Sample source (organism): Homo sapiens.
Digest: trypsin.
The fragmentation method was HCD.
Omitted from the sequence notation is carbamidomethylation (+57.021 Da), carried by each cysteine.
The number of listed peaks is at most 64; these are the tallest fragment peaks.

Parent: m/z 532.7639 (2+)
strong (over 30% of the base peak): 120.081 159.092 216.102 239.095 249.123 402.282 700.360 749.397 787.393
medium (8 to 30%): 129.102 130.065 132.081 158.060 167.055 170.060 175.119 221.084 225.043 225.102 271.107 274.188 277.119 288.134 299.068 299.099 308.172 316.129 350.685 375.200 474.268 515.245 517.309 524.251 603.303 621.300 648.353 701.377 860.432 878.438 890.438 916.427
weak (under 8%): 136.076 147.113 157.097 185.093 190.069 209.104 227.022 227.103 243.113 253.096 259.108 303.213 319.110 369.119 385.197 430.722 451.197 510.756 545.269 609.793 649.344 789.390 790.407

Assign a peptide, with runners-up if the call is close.
WETMDVRK, firm, 99%

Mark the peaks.
y1 (147.11) | y2 (303.21) | y3 (402.28) | y4 (517.31) | y5 (648.35) | y6 (749.40) | y6^2 (375.20) | y7 (878.44) | b2 (316.13) | y1-H2O (129.10) | y7-H2O (860.43) | y7-H2O^2 (430.72) | b7-NH3^2 (451.20) | a2 (288.13) | precursor-NH3^2 (524.25) | imm W (159.09)

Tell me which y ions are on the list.
y1, y2, y3, y4, y5, y6 and y7.